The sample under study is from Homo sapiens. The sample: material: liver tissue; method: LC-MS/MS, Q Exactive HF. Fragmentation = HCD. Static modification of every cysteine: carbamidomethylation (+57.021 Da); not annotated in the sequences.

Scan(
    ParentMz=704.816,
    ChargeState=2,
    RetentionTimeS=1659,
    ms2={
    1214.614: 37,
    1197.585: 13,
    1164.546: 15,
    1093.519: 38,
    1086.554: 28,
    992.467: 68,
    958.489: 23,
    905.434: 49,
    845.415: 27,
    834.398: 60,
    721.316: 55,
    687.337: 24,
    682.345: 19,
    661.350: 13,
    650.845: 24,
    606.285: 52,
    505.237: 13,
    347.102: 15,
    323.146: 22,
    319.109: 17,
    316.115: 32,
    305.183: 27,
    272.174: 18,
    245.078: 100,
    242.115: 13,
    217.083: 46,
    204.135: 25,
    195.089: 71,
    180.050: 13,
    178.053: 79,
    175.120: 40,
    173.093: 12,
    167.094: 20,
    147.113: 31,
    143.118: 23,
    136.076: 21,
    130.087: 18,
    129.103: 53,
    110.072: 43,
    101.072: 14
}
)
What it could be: {"DEATSALDTSNER": "very high"}
PTMs: none | Molecular formula: C54H89N17O27 | Calculated monoisotopic mass: 1407.6114 Da | Explained intensity: 44% | Cleavages seen: 9 of 12 | From protein: ATP-binding cassette sub-family B member 6 (ABCB6, Q9NP58) | Position in protein: 751-763 | Taxon: Homo sapiens
Interpreted peaks: {"173.093": "internal AT", "175.120": "y1", "217.083": "a2", "245.078": "b2", "316.115": "b3", "505.237": "y4", "606.285": "y5", "721.316": "y6", "834.398": "y7", "905.434": "y8", "992.467": "y9", "1093.519": "y10", "1164.546": "y11"}